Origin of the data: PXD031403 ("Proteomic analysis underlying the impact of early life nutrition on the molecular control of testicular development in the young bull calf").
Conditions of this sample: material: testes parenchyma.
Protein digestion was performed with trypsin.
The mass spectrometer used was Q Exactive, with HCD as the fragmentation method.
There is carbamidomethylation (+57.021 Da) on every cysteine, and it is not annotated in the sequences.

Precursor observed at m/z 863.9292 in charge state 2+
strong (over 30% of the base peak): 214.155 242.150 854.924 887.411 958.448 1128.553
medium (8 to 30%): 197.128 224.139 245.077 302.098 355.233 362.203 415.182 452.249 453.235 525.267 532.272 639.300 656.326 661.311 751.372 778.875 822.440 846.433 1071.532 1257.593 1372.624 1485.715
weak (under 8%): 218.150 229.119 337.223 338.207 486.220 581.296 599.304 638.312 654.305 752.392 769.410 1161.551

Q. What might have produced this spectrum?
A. QLIDEGIAPEEGGAEAK
Assignment confidence: 99%
Other contenders: -

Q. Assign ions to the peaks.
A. y2+ at 218.150 | y6+ at 532.272 | y7+ at 661.311 | y9+ at 887.411 | y10+ at 958.448 | y11+ at 1071.532 | y12+ at 1128.553 | y13+ at 1257.593 | y14+ at 1372.624 | y15+ at 1485.715 | b2+ at 242.150 | b3+ at 355.233 | b5+ at 599.304 | b6+ at 656.326 | b7+ at 769.410 | b2-H2O+ at 224.139 | b3-H2O+ at 337.223 | b3-NH3+ at 338.207 | b4-H2O+ at 452.249 | b4-NH3+ at 453.235 | b5-H2O+ at 581.296 | b6-H2O+ at 638.312 | b6-NH3+ at 639.300 | b8-H2O+ at 822.440 | a2+ at 214.155 | parent-H2O++ at 854.924 | internal ID at 229.119 | internal DE at 245.077 | internal DEG at 302.098 | internal IDEG at 415.182

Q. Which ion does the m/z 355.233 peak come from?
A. m/z 355.233 = b3+; the first 3 residues (QLI), charge 1+.

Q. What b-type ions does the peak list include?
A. b2, b3, b5, b6 and b7.

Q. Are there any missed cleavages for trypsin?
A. No missed cleavages.

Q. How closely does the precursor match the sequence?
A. Calculated m/z: 863.9283; error: +1.0 ppm.